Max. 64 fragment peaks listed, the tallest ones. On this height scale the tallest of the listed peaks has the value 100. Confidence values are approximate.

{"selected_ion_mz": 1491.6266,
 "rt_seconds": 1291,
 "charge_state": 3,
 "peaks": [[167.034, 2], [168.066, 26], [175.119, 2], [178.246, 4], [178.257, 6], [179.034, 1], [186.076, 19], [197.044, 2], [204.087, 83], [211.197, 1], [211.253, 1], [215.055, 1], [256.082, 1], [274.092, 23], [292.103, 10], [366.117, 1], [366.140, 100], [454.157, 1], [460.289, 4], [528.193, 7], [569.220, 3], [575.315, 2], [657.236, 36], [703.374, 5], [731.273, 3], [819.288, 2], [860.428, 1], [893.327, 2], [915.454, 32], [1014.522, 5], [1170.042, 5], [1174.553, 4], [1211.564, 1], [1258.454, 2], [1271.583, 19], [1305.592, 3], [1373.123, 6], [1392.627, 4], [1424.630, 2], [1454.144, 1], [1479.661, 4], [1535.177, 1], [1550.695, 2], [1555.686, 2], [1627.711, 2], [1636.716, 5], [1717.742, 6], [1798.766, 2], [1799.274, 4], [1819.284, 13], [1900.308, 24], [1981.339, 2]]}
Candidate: GLTFQQNASSMC[Carbamidomethyl]VPDQDTAIR, glycosylated (about 2134 Da of glycan, composition uncertain)
Reliability: 90%
Annotated peaks:
ion	m/z
oxonium HexHexNAc	366.14
oxonium HexNAc	204.09
y8	915.45
oxonium HexNAc-2H2O	168.07
oxonium HexNAc-H2O	186.08
Y1++	1271.58
oxonium Hex2HexNAc	528.19
Y2++	1373.12
Y0++	1170.04
y6	703.37
b15	1636.72
y9	1014.52
y10	1174.55
y13	1479.66
y4	460.29
y12	1392.63
y11	1305.59
y1	175.12
b13	1424.63
y14	1550.70
y5	575.32
b8	860.43
Y4++	1535.18
Y3++	1454.14

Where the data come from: Biological source: Homo sapiens. Sample conditions: material: blood plasma IgG; clinical group: healthy control. Proteolytic enzyme: trypsin. Spectra were recorded on Orbitrap Fusion Lumos using HCD fragmentation.